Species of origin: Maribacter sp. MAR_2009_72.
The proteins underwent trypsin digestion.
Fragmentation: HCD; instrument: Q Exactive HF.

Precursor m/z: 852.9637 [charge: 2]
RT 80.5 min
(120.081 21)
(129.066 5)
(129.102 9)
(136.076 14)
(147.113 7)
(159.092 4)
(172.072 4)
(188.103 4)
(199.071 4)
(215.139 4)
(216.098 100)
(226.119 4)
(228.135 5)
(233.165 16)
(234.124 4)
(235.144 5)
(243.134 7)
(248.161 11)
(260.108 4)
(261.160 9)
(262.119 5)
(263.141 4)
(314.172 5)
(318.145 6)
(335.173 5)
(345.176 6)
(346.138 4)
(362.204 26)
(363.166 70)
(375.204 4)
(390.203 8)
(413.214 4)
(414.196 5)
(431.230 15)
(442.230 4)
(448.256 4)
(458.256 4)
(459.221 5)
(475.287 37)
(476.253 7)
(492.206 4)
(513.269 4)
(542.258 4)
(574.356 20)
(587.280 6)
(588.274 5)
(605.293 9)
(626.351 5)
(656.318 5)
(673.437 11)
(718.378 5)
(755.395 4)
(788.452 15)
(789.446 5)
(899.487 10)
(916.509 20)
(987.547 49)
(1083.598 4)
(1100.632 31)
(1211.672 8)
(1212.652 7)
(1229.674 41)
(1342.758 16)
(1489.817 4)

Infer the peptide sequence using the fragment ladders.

Precursor (2+) at m/z 852.9637: neutral mass 1703.913 Da.

y ions: C-terminus first, starting mass water plus a proton (19.018):
y1 147.113: +128.095 = K
y2 248.161: +101.048 = T
y3 362.204: +114.043 = N
y4 475.287: +113.083 = L/I
y5 574.356: +99.069 = V
y7 788.452: +214.096 = a gap that could be D + V
y8 916.509: +128.057 = Q
y9 987.547: +71.038 = A
y10 1100.632: +113.085 = L/I
y11 1229.674: +129.042 = E
y12 1342.758: +113.084 = L/I
y13 1489.817: +147.059 = F
Delta mass, final y ion to intact peptide (MH+): 215.10 = a gap that could be N + T, or Q + S

Reading the b ions from the N-terminus, with a proton (1.007) as the start:
b2 216.098: +215.091 = a gap that could be N + T, or Q + S
b3 363.166: +147.068 = F
b4 476.253: +113.087 = L/I
b5 605.293: +129.040 = E
b6 718.378: +113.085 = L/I

Together the steps give <gap 215.091>FLELAQ<gap 214.096>VLNTK, with each open stretch written as its mass. L is written for L/I.

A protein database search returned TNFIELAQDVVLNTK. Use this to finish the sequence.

215.091: TN, 215.091 by calculation
214.096: DV, 214.095 by calculation
Whole peptide: calculated 1703.909 Da, measured 1703.913.

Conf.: secure, 99%
Fragment annotation: 120.081 imm(F) | 129.102 y1-H2O | 147.113 y1 | 188.103 a2 | 199.071 b2-NH3 | 215.139 IE-CO internal | 216.098 b2 | 228.135 LN internal | 233.165 FI-CO internal | 234.124 NF-CO internal | 243.134 IE internal | 248.161 y2 | 261.160 FI internal | 262.119 NF internal | 314.172 ELA internal | 335.173 a3 | 345.176 y3-NH3 | 346.138 b3-NH3 | 362.204 y3 | 363.166 b3 | 375.204 NFI internal | 390.203 FIE internal | 414.196 AQDV internal | 442.230 ELAQ internal | 448.256 a4 | 458.256 y4-NH3 | 459.221 b4-NH3 | 475.287 y4 | 476.253 b4 | 574.356 y5 | 587.280 b5-H2O | 605.293 b5 | 718.378 b6 | 788.452 y7 | 899.487 y8-NH3 | 916.509 y8 | 987.547 y9 | 1083.598 y10-NH3 | 1100.632 y10 | 1211.672 y11-H2O | 1212.652 y11-NH3 | 1229.674 y11 | 1342.758 y12 | 1489.817 y13